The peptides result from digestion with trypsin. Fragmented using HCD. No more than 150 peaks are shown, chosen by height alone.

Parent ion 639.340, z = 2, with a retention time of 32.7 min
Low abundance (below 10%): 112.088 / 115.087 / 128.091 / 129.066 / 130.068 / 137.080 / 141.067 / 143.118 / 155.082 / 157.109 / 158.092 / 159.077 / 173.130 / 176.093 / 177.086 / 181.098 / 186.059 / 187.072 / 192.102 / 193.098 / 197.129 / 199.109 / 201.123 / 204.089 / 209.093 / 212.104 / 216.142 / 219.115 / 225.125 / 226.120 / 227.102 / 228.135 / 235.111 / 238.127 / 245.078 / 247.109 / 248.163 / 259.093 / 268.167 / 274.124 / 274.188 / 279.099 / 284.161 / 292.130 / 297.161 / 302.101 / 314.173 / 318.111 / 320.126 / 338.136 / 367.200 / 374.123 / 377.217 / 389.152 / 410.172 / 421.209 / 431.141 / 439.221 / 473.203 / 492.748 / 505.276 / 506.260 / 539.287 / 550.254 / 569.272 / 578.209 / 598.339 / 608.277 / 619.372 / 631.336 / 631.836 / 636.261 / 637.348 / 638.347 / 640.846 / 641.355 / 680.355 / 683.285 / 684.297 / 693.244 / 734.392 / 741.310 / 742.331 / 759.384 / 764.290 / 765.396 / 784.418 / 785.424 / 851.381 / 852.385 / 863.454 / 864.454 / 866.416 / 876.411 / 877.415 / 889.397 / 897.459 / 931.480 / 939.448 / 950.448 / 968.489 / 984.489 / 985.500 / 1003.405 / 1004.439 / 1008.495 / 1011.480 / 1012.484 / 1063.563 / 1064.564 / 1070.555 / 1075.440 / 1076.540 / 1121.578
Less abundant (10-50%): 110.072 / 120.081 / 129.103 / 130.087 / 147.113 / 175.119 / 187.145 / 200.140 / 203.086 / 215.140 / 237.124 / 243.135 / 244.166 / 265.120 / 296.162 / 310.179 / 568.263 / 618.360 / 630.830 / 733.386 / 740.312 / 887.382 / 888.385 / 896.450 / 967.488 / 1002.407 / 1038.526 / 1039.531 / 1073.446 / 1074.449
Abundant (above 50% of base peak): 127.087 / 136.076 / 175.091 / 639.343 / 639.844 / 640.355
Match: RLAAGEWFTAR (confidence 90%)
Formula: C58H88N18O15 | Monoisotopic mass: 1276.6677 Da | Bonds covered: 7 of 10 | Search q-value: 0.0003 | Neutral mass: 1276.665 Da | Residues the ladder does not order: G5-E6, T9-A10
Peaks accounted for: immonium R-NH3 (112.088); immonium F (120.081); y1-H2O+ (157.109); y1-NH3+ (158.092); y1+ (175.119); b6+ (598.339); precursor-NH3++ (630.830); precursor-NH3++ M+1 (631.336); precursor-NH3++ M+2 (631.836); precursor++ (639.343); precursor++ M+1 (639.844); y5+ (680.355); b7+ (784.418); b7+ M+1 (785.424); y7+ (866.416); b8+ (931.480); y9+ (1008.495); y10+ (1121.578)
Another precursor seems to contribute: AMADFGDEEYK, charge 2, m/z 638.26; its peaks: y1+ (147.113); b2+ (203.086); b3+ (274.124); y2+ (310.179); b4+ (389.152); y3+ (439.221); y4+ (568.263); y6+ (740.312); y7+ (887.382); y8+ (1002.407); y9+ (1073.446)